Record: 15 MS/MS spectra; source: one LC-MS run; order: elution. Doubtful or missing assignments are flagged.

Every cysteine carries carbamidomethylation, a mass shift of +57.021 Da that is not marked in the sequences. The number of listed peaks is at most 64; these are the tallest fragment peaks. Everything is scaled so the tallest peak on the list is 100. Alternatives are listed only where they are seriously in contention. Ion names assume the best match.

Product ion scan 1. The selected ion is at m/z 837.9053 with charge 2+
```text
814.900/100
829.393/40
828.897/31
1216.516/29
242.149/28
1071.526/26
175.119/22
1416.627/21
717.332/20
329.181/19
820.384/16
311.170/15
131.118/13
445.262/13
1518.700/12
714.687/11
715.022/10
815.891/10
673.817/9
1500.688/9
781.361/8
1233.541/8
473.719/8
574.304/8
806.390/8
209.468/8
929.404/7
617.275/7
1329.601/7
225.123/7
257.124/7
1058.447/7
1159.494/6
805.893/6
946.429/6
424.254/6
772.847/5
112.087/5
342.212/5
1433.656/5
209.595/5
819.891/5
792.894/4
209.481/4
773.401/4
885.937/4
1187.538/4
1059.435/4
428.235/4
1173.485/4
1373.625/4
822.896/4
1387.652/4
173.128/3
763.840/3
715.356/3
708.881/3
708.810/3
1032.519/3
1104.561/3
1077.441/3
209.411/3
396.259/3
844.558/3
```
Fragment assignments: [(175.119, "y1"), (445.262, "y3"), (574.304, "y4"), (946.429, "y7"), (473.719, "y7^2+"), (1233.541, "y10"), (617.275, "y10^2+"), (673.817, "y11^2+"), (1433.656, "y12"), (717.332, "y12^2+"), (781.361, "y13^2+"), (242.149, "b2"), (329.181, "b3"), (1500.688, "b13"), (428.235, "y3-17"), (929.404, "y7-17"), (1058.447, "y8-17"), (1159.494, "y9-17"), (1216.516, "y10-17"), (1329.601, "y11-17"), (1416.627, "y12-17"), (772.847, "y13-17^2+"), (225.123, "b2-17"), (311.170, "b3-18"), (424.254, "b4-18"), (828.897, "parent-18^2+"), (829.393, "parent-17^2+"), (112.087, "imm(R-17)")]
Sequences that fit:
* LQSIGTENT[Formyl]EENRR, probability 0.85
* another sequence or form, probability 0.15
Intensity explained: 54%; Source protein: Fructose-bisphosphate aldolase A (ALDOA, P04075); Position in protein: 44-57; Residues the ladder does not order: G5-E7, N8-E10, N12-R13

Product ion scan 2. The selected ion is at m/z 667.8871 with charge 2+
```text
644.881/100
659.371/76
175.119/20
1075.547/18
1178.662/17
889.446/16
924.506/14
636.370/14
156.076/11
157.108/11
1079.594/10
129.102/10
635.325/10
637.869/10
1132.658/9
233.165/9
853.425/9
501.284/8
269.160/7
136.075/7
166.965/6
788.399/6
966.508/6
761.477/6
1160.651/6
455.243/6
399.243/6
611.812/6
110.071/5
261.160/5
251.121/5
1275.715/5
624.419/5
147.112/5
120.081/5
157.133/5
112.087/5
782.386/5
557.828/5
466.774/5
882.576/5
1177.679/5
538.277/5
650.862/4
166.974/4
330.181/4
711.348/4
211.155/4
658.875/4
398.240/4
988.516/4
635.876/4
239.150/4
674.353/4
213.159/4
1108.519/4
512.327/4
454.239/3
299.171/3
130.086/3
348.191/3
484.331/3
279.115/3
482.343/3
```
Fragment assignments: [(175.119, "y1"), (711.348, "y6"), (782.386, "y7"), (853.425, "y8"), (966.508, "y9"), (1079.594, "y10"), (1178.662, "y11"), (482.343, "b4"), (624.419, "b6"), (761.477, "b7"), (466.774, "b9^2+"), (1160.651, "b11"), (157.108, "y1-18"), (239.150, "b2-17"), (1132.658, "a11"), (658.875, "parent-18^2+"), (659.371, "parent-17^2+"), (110.071, "imm(H)"), (112.087, "imm(R-17)")]
Sequences that fit:
* RVLIAAHGNS[Formyl]LR, probability 0.80
* another sequence or form, probability 0.20

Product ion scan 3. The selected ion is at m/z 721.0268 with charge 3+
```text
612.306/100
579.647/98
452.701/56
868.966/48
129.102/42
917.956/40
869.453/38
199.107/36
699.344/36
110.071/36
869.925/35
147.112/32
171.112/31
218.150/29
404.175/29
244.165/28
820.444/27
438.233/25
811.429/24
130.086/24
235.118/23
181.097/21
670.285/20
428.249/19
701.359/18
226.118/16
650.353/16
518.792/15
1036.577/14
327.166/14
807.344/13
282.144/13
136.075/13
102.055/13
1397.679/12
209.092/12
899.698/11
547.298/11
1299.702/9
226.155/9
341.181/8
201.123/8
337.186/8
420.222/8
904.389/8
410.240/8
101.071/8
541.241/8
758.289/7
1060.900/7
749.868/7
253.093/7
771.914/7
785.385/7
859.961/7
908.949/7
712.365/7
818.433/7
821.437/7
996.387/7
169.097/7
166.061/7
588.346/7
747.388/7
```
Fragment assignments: [(147.112, "y1"), (244.165, "y2"), (428.249, "y4"), (811.429, "y9"), (1036.577, "y11"), (518.792, "y11^2+"), (1397.679, "y14"), (699.344, "y14^2+"), (749.868, "y15^2+"), (785.385, "y16^2+"), (917.956, "y19^2+"), (226.118, "b3"), (327.166, "b4"), (129.102, "y1-18"), (130.086, "y1-17"), (226.155, "y2-18"), (410.240, "y4-18"), (1299.702, "y14-98"), (650.353, "y14-98^2+"), (771.914, "y17-98^2+"), (820.444, "y18-98^2+"), (868.966, "y19-98^2+"), (908.949, "y19-18^2+"), (818.433, "b19-98^2+"), (101.071, "a2"), (282.144, "int(PSP)"), (337.186, "int(PPAA)"), (341.181, "int(PAAT)"), (438.233, "int(PPAAT)")]
Sequences that fit:
* GAPTPPAATPPS[Phospho]PKGGPATPSPK, probability 0.95
Intensity explained: 41%; Source protein: Nascent polypeptide-associated complex subunit alpha, muscle-specific form (NACA, E9PAV3); Residues the ladder does not order: G1-P3, P5-A7, P10-S12, P13-K14, G15-T19, P20-S21

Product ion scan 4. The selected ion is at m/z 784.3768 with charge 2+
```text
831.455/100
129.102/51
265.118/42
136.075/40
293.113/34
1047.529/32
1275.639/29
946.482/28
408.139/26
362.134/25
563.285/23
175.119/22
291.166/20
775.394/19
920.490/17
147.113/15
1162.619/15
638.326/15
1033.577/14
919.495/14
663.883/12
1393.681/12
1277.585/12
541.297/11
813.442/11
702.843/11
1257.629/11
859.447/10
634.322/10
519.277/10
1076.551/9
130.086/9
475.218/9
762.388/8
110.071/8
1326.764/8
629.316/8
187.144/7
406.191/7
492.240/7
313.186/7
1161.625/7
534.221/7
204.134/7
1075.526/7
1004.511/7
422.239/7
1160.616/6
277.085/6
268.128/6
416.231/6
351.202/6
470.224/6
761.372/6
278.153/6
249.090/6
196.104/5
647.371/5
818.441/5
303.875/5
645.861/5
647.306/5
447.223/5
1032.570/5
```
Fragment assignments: -
Sequences that fit: unidentified

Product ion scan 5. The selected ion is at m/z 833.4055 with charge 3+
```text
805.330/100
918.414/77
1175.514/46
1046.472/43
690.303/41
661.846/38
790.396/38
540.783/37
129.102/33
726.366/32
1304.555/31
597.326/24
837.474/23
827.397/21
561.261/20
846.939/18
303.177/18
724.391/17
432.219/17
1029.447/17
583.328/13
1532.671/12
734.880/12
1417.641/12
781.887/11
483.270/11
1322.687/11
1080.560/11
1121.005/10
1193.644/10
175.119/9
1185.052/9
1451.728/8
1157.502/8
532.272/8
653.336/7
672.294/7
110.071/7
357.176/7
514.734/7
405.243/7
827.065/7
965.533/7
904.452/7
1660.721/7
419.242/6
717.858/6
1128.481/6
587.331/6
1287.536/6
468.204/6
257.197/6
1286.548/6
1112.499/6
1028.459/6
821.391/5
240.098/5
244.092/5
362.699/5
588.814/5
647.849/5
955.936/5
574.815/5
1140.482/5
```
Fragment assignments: [(175.119, "y1"), (303.177, "y3"), (432.219, "y4"), (561.261, "y5"), (690.303, "y6"), (805.330, "y7"), (918.414, "y8"), (1046.472, "y9"), (1175.514, "y10"), (1304.555, "y11"), (1417.641, "y12"), (1532.671, "y13"), (1660.721, "y14"), (955.936, "y16^2+"), (1121.005, "y19^2+"), (1185.052, "y20^2+"), (257.197, "b2"), (129.102, "b2^2+"), (587.331, "b5"), (724.391, "b6"), (362.699, "b6^2+"), (837.474, "b7"), (419.242, "b7^2+"), (965.533, "b8"), (483.270, "b8^2+"), (1080.560, "b9"), (540.783, "b9^2+"), (1193.644, "b10"), (597.326, "b10^2+"), (1322.687, "b11"), (661.846, "b11^2+"), (1451.728, "b12"), (726.366, "b12^2+"), (790.396, "b13^2+"), (846.939, "b14^2+"), (904.452, "b15^2+"), (672.294, "y6-18"), (1028.459, "y9-18"), (1029.447, "y9-17"), (514.734, "y9-18^2+"), (1157.502, "y10-18"), (1286.548, "y11-18"), (1287.536, "y11-17"), (1112.499, "y19-17^2+"), (532.272, "b9-17^2+"), (588.814, "b10-17^2+"), (653.336, "b11-17^2+"), (717.858, "b12-17^2+"), (781.887, "b13-17^2+"), (827.065, "parent-18^3+"), (827.397, "parent-17^3+"), (244.092, "int(QD)"), (357.176, "int(IQD)"), (468.204, "int(MQAH)"), (110.071, "imm(H)")]
Sequences that fit:
* KKMQAHIQDLEEQLDEEEGAR at M+1, probability 0.99
Intensity explained: 94%; Source protein: Myosin-10 (MYH10, P35580); Position in protein: 946-966; Residues the ladder does not order: M3-A5, G19-A20

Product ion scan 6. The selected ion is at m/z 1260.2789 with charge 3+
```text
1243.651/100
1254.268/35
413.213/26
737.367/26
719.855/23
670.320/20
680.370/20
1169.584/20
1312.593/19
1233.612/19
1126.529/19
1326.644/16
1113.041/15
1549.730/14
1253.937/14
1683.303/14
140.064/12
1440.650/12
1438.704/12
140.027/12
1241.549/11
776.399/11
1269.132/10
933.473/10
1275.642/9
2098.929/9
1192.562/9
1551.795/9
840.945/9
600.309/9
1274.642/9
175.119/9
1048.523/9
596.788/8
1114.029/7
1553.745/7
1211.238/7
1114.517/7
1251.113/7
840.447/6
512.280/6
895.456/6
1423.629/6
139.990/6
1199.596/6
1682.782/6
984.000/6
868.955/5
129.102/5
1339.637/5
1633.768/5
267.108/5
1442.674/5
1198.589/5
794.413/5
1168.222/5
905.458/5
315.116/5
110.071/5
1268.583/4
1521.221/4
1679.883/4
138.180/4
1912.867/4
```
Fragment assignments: [(413.213, "y3"), (512.280, "y4"), (680.370, "y6"), (794.413, "y7"), (895.456, "y8"), (1126.529, "y10"), (1241.549, "y11"), (1312.593, "y12"), (1440.650, "y13"), (1553.745, "y14"), (1682.782, "y15"), (1912.867, "y17"), (2098.929, "y19"), (1521.221, "y28^2+"), (600.309, "b5"), (737.367, "b6"), (905.458, "b8"), (1192.562, "b11"), (596.788, "b11^2+"), (1339.637, "b12"), (670.320, "b12^2+"), (1438.704, "b13"), (719.855, "b13^2+"), (1551.795, "b14"), (776.399, "b14^2+"), (1679.883, "b15"), (840.447, "b15^2+"), (868.955, "b16^2+"), (933.473, "b17^2+"), (984.000, "b18^2+"), (1048.523, "b19^2+"), (1113.041, "b20^2+"), (1169.584, "b21^2+"), (1233.612, "b22^2+"), (1269.132, "b23^2+"), (1326.644, "b24^2+"), (1549.730, "b28^2+"), (1633.768, "b30^2+"), (1683.303, "b31^2+"), (129.102, "y1-18"), (1423.629, "y13-17"), (1253.937, "parent-18^3+"), (1254.268, "parent-17^3+"), (267.108, "int(EH)"), (110.071, "imm(H)"), (840.945, "b15^2+ 13C")]
Sequences that fit:
* SRVQEHPASAEFVLKGETEELQAN[Deamidated]ACTNPAVHEK at M+1, probability 0.90
Intensity explained: 71%; Source protein: Ubiquinone biosynthesis O-methyltransferase, mitochondrial (COQ3, Q9NZJ6); Position in protein: 333-366; Residues the ladder does not order: S1-E5, P7-A8, S9-E11, A25-C26, P29-A30, H32-K34

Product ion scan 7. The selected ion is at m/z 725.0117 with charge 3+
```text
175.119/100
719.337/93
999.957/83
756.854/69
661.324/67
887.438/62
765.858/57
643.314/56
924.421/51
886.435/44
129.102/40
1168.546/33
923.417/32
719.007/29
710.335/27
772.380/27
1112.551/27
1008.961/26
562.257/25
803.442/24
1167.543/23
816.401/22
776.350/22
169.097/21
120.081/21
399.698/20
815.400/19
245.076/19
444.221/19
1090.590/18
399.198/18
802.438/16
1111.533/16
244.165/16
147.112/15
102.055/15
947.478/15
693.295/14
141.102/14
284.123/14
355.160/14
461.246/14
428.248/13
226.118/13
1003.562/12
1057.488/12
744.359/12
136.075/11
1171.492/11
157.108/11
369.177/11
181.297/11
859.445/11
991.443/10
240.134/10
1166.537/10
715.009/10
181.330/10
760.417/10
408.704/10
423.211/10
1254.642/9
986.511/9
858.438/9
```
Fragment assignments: -
Sequences that fit: no peptide assigned

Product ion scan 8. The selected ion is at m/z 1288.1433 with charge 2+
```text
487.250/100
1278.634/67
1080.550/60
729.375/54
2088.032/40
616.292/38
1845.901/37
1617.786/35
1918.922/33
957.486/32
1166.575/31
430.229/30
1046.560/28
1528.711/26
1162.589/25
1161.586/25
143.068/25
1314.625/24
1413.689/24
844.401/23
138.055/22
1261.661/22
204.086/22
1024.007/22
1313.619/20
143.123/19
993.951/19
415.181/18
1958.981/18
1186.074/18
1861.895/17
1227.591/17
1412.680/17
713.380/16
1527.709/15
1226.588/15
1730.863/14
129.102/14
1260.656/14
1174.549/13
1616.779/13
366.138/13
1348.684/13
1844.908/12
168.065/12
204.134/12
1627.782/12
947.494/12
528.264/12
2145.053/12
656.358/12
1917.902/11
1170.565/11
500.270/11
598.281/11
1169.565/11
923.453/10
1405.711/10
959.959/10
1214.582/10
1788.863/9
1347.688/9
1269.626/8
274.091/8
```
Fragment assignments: [(204.134, "y2"), (430.229, "y4"), (487.250, "y5"), (616.292, "y6"), (729.375, "y7"), (844.401, "y8"), (957.486, "y9"), (1169.565, "y11"), (1226.588, "y12"), (1313.619, "y13"), (1412.680, "y14"), (1527.709, "y15"), (1917.902, "y19"), (415.181, "b4"), (528.264, "b5"), (656.358, "b6"), (713.380, "b7"), (947.494, "b9"), (1046.560, "b10"), (1161.586, "b11"), (1260.656, "b12"), (1347.688, "b13"), (1616.779, "b16"), (1844.908, "b18"), (129.102, "y1-18"), (598.281, "y6-18"), (500.270, "a5"), (1278.634, "parent-17^2+"), (1162.589, "b11 13C"), (1170.565, "y11 13C"), (1227.591, "y12 13C"), (1261.661, "b12 13C"), (1314.625, "y13 13C"), (1348.684, "b13 13C"), (1413.689, "y14 13C"), (1528.711, "y15 13C"), (1617.786, "b16 13C"), (1845.901, "b18 13C"), (1918.922, "y19 13C")]
Sequences that fit:
* LEGDLKGPHVDVSGPDIDIEGPEGK at M+2, probability 0.99
Intensity explained: 67%; Source protein: Neuroblast differentiation-associated protein AHNAK (AHNAK, Q09666); Position in protein: 2411-2435; Residues the ladder does not order: L1-D4, P8-H9, P15-D16, P22-E23, G24-K25

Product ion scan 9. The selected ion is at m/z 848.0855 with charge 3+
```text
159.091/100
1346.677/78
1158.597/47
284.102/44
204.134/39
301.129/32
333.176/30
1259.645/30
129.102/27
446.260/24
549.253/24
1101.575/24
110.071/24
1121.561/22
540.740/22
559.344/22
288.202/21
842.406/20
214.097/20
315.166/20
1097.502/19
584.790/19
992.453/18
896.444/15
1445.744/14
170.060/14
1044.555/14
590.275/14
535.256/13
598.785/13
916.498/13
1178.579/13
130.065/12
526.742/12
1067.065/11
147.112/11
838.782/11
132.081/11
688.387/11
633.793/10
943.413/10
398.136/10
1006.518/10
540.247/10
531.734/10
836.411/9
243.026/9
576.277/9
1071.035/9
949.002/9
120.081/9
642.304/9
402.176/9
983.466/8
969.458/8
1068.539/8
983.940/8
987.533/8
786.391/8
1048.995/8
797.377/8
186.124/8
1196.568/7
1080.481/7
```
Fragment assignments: [(147.112, "y1"), (204.134, "y2"), (333.176, "y3"), (446.260, "y4"), (559.344, "y5"), (688.387, "y6"), (916.498, "y8"), (987.533, "y9"), (1044.555, "y10"), (1101.575, "y11"), (1158.597, "y12"), (1259.645, "y13"), (1346.677, "y14"), (1445.744, "y15"), (949.002, "y19^2+"), (1006.518, "y20^2+"), (1071.035, "y21^2+"), (1121.561, "y22^2+"), (1178.579, "y23^2+"), (301.129, "b2"), (402.176, "b3"), (1097.502, "b9"), (549.253, "b9^2+"), (1196.568, "b10"), (598.785, "b10^2+"), (642.304, "b11^2+"), (992.453, "b19^2+"), (1048.995, "b20^2+"), (129.102, "y1-18"), (186.124, "y2-18"), (315.166, "y3-18"), (284.102, "b2-17"), (943.413, "b8-17"), (1080.481, "b9-17"), (540.247, "b9-18^2+"), (540.740, "b9-17^2+"), (590.275, "b10-17^2+"), (633.793, "b11-17^2+"), (983.940, "b19-17^2+"), (842.406, "parent-17^3+"), (110.071, "imm(H)"), (159.091, "imm(W)")]
Sequences that fit:
* WNTEDKVSHVSTGGGAS[Formyl]LELLEGK, probability 0.90
Intensity explained: 78%; Residues the ladder does not order: K6-H9, S17-L18

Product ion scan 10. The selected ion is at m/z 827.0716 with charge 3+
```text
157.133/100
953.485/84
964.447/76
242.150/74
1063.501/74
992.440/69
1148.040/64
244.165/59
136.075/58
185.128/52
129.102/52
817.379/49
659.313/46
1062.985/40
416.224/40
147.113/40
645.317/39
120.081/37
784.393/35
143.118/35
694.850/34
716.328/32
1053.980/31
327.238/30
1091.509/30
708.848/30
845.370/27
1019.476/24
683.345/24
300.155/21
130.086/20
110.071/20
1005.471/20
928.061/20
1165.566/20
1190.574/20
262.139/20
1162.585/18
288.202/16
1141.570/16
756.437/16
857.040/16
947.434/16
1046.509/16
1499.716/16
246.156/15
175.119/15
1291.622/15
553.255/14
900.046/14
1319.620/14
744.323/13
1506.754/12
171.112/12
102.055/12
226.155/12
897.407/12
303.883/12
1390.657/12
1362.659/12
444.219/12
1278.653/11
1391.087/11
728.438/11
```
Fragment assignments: [(175.119, "y1"), (416.224, "y4"), (716.328, "y7"), (817.379, "y8"), (964.447, "y9"), (1162.585, "y11"), (1291.622, "y12"), (1362.659, "y13"), (1499.716, "y14"), (1005.471, "y18^2+"), (1062.985, "y19^2+"), (1148.040, "y21^2+"), (185.128, "b2"), (242.150, "b3"), (659.313, "b12^2+"), (708.848, "b13^2+"), (1053.980, "y19-18^2+"), (157.133, "a2"), (143.118, "int(LG-28)"), (171.112, "int(LG)"), (300.155, "int(AEV)"), (102.055, "imm(E)"), (110.071, "imm(H)"), (120.081, "imm(F)")]
Sequences that fit:
* ALGIS[Formyl]PFHEHAEVVFTANDSGPR, probability 0.55
* ALGISPFHEHAEVVFT[Formyl]ANDSGPR, probability 0.15
* another sequence or form, probability 0.30

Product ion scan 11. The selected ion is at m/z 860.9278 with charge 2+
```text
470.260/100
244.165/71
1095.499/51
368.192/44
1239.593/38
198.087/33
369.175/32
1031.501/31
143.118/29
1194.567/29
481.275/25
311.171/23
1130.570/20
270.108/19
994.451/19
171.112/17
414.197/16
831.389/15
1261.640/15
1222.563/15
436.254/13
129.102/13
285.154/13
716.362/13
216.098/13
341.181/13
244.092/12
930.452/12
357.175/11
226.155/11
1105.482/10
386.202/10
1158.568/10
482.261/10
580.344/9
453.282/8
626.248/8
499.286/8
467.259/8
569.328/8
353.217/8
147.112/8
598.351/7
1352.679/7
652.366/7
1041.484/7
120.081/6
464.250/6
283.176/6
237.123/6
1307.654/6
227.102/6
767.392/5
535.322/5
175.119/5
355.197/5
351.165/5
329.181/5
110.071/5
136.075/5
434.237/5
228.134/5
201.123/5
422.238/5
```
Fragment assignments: [(147.112, "y1"), (244.165, "y2"), (470.260, "y4"), (569.328, "y5"), (716.362, "y6"), (831.389, "y7"), (994.451, "y8"), (1222.563, "y10"), (171.112, "b2"), (285.154, "b3"), (386.202, "b4"), (499.286, "b5"), (598.351, "b6"), (129.102, "y1-18"), (226.155, "y2-18"), (355.197, "y3-18"), (652.366, "y6-64"), (767.392, "y7-64"), (930.452, "y8-64"), (1105.482, "y9-18"), (1158.568, "y10-64"), (368.192, "b4-18"), (369.175, "b4-17"), (481.275, "b5-18"), (482.261, "b5-17"), (580.344, "b6-18"), (143.118, "a2"), (198.087, "int(NT-18)"), (216.098, "int(NT)"), (227.102, "int(PE)"), (228.134, "int(IN)"), (311.171, "int(INT-18)"), (329.181, "int(INT)"), (136.075, "imm(Y)")]
Sequences that fit:
* GINTLVT[Formyl]YDM[Oxidation]VPEPK, probability 0.85
* another sequence or form, probability 0.15
Intensity explained: 62%; Source protein: Cytochrome c oxidase subunit 5A, mitochondrial (COX5A, P20674); Position in protein: 73-87; Residues the ladder does not order: G1-I2, P12-E13

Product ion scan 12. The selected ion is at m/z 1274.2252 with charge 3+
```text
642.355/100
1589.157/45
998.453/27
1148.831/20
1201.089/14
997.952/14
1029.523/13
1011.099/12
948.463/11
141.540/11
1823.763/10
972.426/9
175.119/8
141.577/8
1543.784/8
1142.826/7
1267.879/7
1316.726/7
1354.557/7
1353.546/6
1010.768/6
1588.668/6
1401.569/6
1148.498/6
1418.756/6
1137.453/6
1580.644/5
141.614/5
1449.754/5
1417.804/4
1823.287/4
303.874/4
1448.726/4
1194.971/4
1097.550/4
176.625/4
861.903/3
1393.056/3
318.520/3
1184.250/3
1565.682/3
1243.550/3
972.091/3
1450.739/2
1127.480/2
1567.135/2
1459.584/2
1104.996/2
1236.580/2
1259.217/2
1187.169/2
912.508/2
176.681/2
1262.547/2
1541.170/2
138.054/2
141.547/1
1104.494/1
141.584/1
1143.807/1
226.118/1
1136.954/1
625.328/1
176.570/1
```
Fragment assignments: [(175.119, "y1"), (642.355, "y5"), (997.952, "y16^2+"), (1823.763, "b15"), (1588.668, "b26^2+"), (625.328, "y5-17"), (998.453, "y16^2+ 13C"), (1589.157, "b26^2+ 13C")]
Sequences that fit:
* FLDQGLDDNYCRNPDGSERPWCYTTDPQIER at M+3, probability 0.50
* another sequence or form, probability 0.50

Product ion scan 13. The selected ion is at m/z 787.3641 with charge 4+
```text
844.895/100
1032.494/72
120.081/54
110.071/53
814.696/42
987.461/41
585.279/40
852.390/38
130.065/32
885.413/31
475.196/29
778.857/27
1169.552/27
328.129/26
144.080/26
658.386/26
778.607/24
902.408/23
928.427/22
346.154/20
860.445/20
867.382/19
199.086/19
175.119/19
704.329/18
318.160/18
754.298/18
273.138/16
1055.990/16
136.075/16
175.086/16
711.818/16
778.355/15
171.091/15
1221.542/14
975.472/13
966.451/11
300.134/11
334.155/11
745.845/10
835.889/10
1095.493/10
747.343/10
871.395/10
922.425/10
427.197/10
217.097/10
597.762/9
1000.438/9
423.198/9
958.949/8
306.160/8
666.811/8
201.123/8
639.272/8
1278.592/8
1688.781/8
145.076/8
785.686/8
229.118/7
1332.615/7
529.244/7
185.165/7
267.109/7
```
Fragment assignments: -
Sequences that fit: no confident match

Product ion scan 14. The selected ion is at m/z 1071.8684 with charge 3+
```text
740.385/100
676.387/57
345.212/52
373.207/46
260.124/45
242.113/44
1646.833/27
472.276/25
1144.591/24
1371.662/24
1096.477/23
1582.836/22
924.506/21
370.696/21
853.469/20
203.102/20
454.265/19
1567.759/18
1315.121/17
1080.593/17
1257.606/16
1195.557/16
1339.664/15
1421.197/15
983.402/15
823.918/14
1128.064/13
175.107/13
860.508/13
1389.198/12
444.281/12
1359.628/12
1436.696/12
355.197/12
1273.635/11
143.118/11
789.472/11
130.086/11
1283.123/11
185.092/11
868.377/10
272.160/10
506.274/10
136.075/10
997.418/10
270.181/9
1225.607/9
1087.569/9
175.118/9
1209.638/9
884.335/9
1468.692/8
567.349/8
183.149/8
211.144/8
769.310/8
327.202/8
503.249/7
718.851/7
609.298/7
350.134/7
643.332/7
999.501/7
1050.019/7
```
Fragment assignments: [(175.118, "y1"), (506.274, "y4"), (643.332, "y5"), (740.385, "y6"), (370.696, "y6^2+"), (853.469, "y7"), (924.506, "y8"), (1087.569, "y9"), (1144.591, "y10"), (1273.635, "y11"), (1436.696, "y12"), (718.851, "y12^2+"), (1646.833, "y14"), (823.918, "y14^2+"), (999.501, "y17^2+"), (1050.019, "y18^2+"), (1128.064, "y20^2+"), (1257.606, "y23^2+"), (1315.121, "y24^2+"), (1371.662, "y25^2+"), (1421.197, "y26^2+"), (203.102, "b2"), (260.124, "b3"), (373.207, "b4"), (472.276, "b5"), (1468.692, "b15"), (1567.759, "b16"), (676.387, "y6-64"), (789.472, "y7-64"), (860.508, "y8-64"), (1080.593, "y10-64"), (1209.638, "y11-64"), (1582.836, "y14-64"), (1225.607, "y23-64^2+"), (1283.123, "y24-64^2+"), (1339.664, "y25-64^2+"), (1389.198, "y26-64^2+"), (185.092, "b2-18"), (242.113, "b3-18"), (355.197, "b4-18"), (454.265, "b5-18"), (567.349, "b6-18"), (175.107, "a2"), (345.212, "a4"), (444.281, "a5"), (183.149, "int(PI-28)"), (211.144, "int(PI)"), (270.181, "int(GIV)"), (272.160, "int(TGI)"), (350.134, "int(YEG)"), (503.249, "int(PIYE)"), (136.075, "imm(Y)")]
Sequences that fit:
* TTGIVLDSGDGVTHN[Deamidated]VPIYEGYALPHAIM[Oxidation]R, probability 0.95
Intensity explained: 87%; Residues the ladder does not order: S8-D10, G11-V12, H14-N15, P17-I18, A27-M29

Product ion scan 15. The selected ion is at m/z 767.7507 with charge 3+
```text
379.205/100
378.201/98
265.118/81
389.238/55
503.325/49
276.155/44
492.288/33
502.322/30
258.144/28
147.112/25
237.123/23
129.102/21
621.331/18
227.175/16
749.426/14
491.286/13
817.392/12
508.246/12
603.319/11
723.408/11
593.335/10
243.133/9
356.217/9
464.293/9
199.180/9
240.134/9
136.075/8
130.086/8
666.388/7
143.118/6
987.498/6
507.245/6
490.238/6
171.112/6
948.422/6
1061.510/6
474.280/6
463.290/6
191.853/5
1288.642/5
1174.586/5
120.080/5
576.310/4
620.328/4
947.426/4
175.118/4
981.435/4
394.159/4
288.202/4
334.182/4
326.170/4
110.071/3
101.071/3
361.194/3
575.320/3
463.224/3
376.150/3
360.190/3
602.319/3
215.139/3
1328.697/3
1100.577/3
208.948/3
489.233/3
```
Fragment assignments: [(147.112, "y1"), (817.392, "y7"), (987.498, "y9"), (1100.577, "y10"), (1328.697, "y12"), (171.112, "b2"), (258.144, "b3"), (603.319, "b6"), (129.102, "y1-18"), (130.086, "y1-17"), (240.134, "b3-18"), (143.118, "a2"), (575.320, "a6"), (120.080, "imm(F)")]
Sequences that fit:
* VASTPFLAGKEVLGLPDEESIK at M+1, probability 0.90
Intensity explained: 16%; Source protein: ABC-type organic anion transporter ABCA8 (ABCA8, O94911); Position in protein: 93-114; Residues the ladder does not order: V1-A2, T4-F6, L7-K10, E11-V12, G14-L15, P16-I21

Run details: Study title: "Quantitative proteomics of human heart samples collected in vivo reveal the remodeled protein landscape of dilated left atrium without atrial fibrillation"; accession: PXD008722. The specimen is from Homo sapiens. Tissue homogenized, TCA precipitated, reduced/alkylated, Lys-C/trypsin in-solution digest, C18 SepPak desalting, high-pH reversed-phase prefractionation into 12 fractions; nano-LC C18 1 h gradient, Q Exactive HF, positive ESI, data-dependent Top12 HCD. Sample details: material: right atrium biopsy; clinical group: mitral valve regurgitation; fraction: 12. Protein digestion was performed with trypsin. The peptide ions were fragmented by HCD.